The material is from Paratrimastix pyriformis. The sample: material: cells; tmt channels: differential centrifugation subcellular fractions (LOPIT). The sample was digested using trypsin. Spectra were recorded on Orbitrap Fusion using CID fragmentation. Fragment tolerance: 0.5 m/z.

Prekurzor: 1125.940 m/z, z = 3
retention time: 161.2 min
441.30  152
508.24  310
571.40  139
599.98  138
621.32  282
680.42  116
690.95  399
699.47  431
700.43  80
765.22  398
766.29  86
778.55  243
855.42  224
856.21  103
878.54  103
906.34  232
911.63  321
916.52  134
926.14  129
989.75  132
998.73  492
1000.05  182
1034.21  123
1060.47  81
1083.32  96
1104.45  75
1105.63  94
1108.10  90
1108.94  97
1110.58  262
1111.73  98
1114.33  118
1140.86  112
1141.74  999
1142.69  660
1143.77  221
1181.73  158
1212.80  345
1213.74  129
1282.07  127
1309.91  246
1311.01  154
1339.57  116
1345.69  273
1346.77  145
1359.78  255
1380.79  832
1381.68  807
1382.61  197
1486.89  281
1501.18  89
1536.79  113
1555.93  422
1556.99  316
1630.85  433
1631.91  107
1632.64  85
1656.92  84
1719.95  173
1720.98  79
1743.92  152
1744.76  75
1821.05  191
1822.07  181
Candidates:
1. (tmt)-QIEVPAGWAQAPLETPVFAPGATEYFK(tmt) [0.90]
Chemical formula: C154[13C]8H241N33[15N]2O43 | Monoisotopic mass: 3374.7957 Da | Bonds covered: 12 of 26 | Measured neutral mass: 3374.798 Da | Order taken from the database: Q1-V4, P5-W8, P12-E14, P16-V17, P20-A22, T23-E24, Y25-K27
Fragment ions:
ion	m/z
y8²⁺	571.40
y10²⁺	680.42
b11²⁺	690.95
b4	699.47
b4 13C	700.43
b5-H2O or y12²⁺	778.55
y5	916.52
y16-H2O²⁺	989.75
y16²⁺	998.73
y17²⁺	1034.21
b8	1110.58
b8 13C	1111.73
y8	1141.74
y8 13C	1142.69
b9	1181.73
y9	1212.80
y9 13C	1213.74
b10	1309.91
b10 13C	1311.01
y23²⁺	1339.57
b24²⁺	1345.69
y10	1359.78
b11	1380.79
b11 13C	1381.68
b26²⁺ or y26-H2O²⁺	1501.18
y12	1555.93
y12 13C	1556.99
y13	1656.92
b14	1719.95
b14 13C	1720.98
b15	1821.05
b15 13C	1822.07